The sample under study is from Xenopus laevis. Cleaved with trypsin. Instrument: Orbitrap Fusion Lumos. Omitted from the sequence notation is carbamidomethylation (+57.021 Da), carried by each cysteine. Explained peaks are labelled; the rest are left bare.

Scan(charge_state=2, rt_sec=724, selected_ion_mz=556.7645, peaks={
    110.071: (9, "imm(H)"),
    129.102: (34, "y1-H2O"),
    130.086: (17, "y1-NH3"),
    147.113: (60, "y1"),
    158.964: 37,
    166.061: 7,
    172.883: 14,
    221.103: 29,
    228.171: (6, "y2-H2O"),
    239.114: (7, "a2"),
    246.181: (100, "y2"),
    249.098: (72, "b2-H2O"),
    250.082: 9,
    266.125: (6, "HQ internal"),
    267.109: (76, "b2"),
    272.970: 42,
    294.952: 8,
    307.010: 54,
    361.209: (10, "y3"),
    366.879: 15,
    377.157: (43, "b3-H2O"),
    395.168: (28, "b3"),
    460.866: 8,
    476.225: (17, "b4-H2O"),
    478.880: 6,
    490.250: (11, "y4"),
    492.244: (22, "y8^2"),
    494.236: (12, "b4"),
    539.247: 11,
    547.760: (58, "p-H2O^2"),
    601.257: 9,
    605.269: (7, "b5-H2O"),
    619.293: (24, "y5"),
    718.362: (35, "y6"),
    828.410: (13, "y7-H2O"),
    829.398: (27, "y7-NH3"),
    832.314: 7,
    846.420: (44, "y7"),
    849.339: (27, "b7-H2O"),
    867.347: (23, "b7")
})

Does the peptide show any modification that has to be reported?
Negative.

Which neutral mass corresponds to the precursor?
1111.514 Da, from (m/z − 1.00728) × 2.

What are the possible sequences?
EHQVEEDVK [very strong, 99%]

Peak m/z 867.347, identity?
m/z 867.347 is assigned as b7, that is, the first 7 residues (EHQVEED), charge 1+.

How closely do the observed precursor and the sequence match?
The theoretical m/z is 556.7646, which gives an error of -0.1 ppm.